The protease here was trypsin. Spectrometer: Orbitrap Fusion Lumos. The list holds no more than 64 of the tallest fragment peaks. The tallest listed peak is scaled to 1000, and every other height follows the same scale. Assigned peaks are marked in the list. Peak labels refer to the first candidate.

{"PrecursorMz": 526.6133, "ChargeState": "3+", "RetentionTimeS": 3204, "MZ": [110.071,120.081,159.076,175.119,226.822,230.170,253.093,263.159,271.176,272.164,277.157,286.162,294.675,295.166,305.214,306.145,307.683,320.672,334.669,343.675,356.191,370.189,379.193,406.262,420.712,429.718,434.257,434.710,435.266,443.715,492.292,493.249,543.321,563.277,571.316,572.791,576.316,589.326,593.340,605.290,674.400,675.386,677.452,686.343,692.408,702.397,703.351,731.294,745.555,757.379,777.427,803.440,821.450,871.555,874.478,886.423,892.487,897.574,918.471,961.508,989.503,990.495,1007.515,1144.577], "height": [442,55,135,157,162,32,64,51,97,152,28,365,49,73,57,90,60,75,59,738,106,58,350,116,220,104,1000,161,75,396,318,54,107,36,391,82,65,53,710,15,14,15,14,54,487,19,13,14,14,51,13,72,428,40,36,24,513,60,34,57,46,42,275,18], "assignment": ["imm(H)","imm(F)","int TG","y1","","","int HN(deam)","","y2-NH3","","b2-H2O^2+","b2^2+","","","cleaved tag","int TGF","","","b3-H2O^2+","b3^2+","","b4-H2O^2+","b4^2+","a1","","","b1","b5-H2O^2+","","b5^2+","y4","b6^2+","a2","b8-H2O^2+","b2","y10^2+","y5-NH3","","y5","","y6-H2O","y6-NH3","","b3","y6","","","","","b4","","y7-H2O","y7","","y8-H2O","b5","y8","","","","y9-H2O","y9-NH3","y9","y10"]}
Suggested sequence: (tmtpro)-EHN(deam)AEVTGFIR
Probability: 0.99
Modified residues: a TMTpro tag on the N-terminus and deamidation on N3; Theoretical neutral mass: 1576.8170 Da; Precursor mass error: +0.7 ppm; Matched intensity: 84%